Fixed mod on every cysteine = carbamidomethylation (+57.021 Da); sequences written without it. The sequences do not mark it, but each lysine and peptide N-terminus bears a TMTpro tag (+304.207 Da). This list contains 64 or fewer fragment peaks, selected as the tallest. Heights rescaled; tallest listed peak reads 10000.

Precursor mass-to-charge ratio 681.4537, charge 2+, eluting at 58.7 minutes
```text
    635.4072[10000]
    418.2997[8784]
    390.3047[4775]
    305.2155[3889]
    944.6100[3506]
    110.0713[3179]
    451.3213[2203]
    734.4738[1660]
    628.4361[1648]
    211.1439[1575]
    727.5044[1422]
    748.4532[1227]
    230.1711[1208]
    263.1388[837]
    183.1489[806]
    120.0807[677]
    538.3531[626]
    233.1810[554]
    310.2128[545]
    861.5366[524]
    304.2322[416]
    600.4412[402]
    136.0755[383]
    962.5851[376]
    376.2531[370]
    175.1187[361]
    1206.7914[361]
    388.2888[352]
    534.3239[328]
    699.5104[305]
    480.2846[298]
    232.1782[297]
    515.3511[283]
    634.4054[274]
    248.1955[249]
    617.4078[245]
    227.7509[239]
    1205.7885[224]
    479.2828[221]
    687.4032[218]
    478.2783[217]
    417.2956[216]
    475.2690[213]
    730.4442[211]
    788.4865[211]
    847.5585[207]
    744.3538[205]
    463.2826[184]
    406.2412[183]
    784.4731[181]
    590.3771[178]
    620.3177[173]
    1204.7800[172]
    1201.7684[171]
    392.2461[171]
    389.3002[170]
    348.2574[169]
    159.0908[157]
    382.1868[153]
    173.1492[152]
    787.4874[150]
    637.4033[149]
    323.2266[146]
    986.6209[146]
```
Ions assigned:
y1 +K 451.3213
y2 +S 538.3531
y3 +P 635.4072
y4 +V 734.4738
y5 +L 847.5585
y6 +P 944.6100
b1 +I 418.2997
b2 +P 515.3511
b3 +L 628.4361
b4 +V 727.5044
a1 390.3047
a3 600.4412
a4 699.5104
internal PL-CO 183.1489
internal PL 211.1439
internal PLV 310.2128
tag ion 305.2155
Best candidate: IPLVPSK
Estimated confidence: 50%
Close rivals: LPLVPSK 50%
Precursor neutral mass: 1360.893 Da

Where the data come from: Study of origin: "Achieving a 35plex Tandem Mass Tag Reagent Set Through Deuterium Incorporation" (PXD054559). Sample species: Homo sapiens. Digest: trypsin. Fragmented using HCD.